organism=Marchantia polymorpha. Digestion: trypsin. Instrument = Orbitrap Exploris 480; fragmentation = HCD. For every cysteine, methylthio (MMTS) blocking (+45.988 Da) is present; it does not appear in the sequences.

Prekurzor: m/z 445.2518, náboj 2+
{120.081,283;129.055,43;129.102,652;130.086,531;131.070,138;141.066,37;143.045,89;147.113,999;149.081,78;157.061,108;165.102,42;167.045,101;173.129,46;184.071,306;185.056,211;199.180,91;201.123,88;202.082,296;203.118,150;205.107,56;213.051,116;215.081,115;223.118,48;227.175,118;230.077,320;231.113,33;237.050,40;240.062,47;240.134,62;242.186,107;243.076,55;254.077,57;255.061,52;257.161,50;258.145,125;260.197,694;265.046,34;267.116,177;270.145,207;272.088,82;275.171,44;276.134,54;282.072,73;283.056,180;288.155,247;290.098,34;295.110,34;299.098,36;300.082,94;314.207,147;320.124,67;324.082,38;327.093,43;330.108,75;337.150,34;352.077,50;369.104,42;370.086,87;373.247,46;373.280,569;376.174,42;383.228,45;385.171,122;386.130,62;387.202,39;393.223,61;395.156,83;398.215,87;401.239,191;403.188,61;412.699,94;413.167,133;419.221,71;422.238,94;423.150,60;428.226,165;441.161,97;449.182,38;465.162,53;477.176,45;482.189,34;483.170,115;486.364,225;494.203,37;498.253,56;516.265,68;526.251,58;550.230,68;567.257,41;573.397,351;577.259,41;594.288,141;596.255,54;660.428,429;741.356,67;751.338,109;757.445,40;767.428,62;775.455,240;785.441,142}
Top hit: NDSSILLK
Assignment confidence: 99%
Next best: none in contention
Mods: none; Calculated monoisotopic mass: 888.4916 Da; Intensity explained: 52%; Bonds covered: 7 of 7; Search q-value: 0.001; From protein: TATA element modulatory factor 1 TATA binding domain-containing protein (AXG93_3017s1040, A0A176WHG9); Location: 404-411; Taxon: Marchantia polymorpha; Precursor neutral mass: 888.489 Da; Order not shown by the fragments: none
Fragment assignments:
147.113 → y(1)+ +K
260.197 → y(2)+ +L
373.280 → y(3)+ +L
486.364 → y(4)+ +I
573.397 → y(5)+ +S
660.428 → y(6)+ +S
775.455 → y(7)+ +D
230.077 → b(2)+ +ND
129.102 → y(1)-H2O+
130.086 → y(1)-NH3+
242.186 → y(2)-H2O+
757.445 → y(7)-H2O+
213.051 → b(2)-NH3+
299.098 → b(3)-H2O+
300.082 → b(3)-NH3+
386.130 → b(4)-H2O+
202.082 → a(2)+
270.145 → int(SSI-H2O)
272.088 → int(DSS-H2O)
288.155 → int(SSI)
290.098 → int(DSS)
314.207 → int(SIL)
401.239 → int(SSIL)